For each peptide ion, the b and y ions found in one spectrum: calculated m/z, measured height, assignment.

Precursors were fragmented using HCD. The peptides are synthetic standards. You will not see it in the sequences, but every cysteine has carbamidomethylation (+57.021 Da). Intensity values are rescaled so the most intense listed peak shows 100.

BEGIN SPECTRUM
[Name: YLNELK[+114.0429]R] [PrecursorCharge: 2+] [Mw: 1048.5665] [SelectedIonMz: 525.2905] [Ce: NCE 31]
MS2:
175.119 (9) <y1>
277.155 (13) <b2>
387.217 (2) <y5²⁺>
391.198 (4) <b3>
417.257 (8) <y2>
443.759 (3) <y6²⁺>
520.240 (1) <b4>
530.341 (15) <y3>
659.383 (18) <y4>
773.426 (100) <y5>
886.510 (16) <y6>
END SPECTRUM

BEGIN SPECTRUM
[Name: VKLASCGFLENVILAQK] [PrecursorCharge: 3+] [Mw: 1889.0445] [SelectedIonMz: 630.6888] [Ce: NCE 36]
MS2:
147.113 (18) <y1>
228.171 (12) <b2>
275.171 (32) <y2>
341.255 (3) <b3>
346.208 (75) <y3>
412.292 (8) <b4>
459.293 (82) <y4>
499.324 (3) <b5>
572.377 (100) <y5>
610.311 (2) <b11²⁺>
659.354 (7) <b6>
671.445 (27) <y6>
716.376 (27) <b7>
785.488 (39) <y7>
863.444 (56) <b8>
914.531 (31) <y8>
976.528 (21) <b9>
1027.615 (12) <y9>
1105.571 (13) <b10>
1219.614 (13) <b11>
END SPECTRUM

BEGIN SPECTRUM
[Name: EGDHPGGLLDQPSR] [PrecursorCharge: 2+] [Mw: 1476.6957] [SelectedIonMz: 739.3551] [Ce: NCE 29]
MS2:
175.119 (6) <y1>
359.204 (6) <y3>
439.157 (33) <b4>
487.262 (42) <y4>
520.280 (12) <y10²⁺>
588.810 (12) <y11²⁺>
602.289 (6) <y5>
674.834 (12) <y13²⁺>
715.373 (6) <y6>
885.479 (6) <y8>
942.500 (12) <y9>
991.448 (18) <b10>
1039.553 (100) <y10>
1119.506 (3) <b11>
END SPECTRUM

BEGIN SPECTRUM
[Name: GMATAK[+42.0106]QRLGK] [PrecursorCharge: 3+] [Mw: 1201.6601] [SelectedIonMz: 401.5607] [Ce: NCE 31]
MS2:
147.113 (20) <y1>
189.069 (58) <b2>
204.134 (25) <y2>
260.106 (6) <b3>
301.193 (2) <y5²⁺>
317.218 (12) <y3>
386.245 (54) <y6²⁺>
421.764 (99) <y7²⁺>
472.288 (86) <y8²⁺>
473.319 (24) <y4>
507.806 (81) <y9²⁺>
601.378 (100) <y5>
771.484 (89) <y6>
842.521 (99) <y7>
943.568 (7) <y8>
END SPECTRUM

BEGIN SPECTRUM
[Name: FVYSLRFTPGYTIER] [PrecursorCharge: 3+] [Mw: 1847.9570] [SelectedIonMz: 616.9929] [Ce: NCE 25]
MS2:
247.144 (15) <b2>
418.219 (10) <y7²⁺>
507.774 (1) <b8²⁺>
518.293 (2) <y4>
620.328 (2) <y10²⁺>
676.870 (3) <y11²⁺>
681.357 (1) <y5>
720.386 (13) <y12²⁺>
738.378 (3) <y6>
801.917 (100) <y13²⁺>
835.431 (9) <y7>
851.452 (7) <y14²⁺>
1014.541 (3) <b8>
END SPECTRUM

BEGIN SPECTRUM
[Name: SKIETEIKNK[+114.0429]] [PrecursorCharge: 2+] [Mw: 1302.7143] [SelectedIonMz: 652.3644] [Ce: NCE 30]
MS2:
216.134 (100) <b2>
261.156 (29) <y1>
329.218 (42) <b3>
375.199 (38) <y2>
458.261 (27) <b4>
503.294 (53) <y3>
608.848 (11) <y9²⁺>
616.378 (38) <y4>
688.351 (11) <b6>
745.420 (54) <y5>
801.435 (14) <b7>
846.468 (72) <y6>
929.530 (10) <b8>
975.511 (83) <y7>
1043.573 (11) <b9>
1088.595 (81) <y8>
END SPECTRUM

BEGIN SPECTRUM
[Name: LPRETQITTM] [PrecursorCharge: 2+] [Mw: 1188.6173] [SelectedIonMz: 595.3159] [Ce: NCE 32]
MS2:
150.058 (45) <y1>
251.106 (71) <y2>
352.154 (10) <y3>
363.201 (17) <b6²⁺>
419.743 (8) <b7²⁺>
470.267 (14) <b8²⁺>
597.336 (8) <b5>
725.394 (100) <b6>
838.478 (83) <b7>
939.526 (54) <b8>
1040.573 (13) <b9>
1076.541 (5) <y9>
END SPECTRUM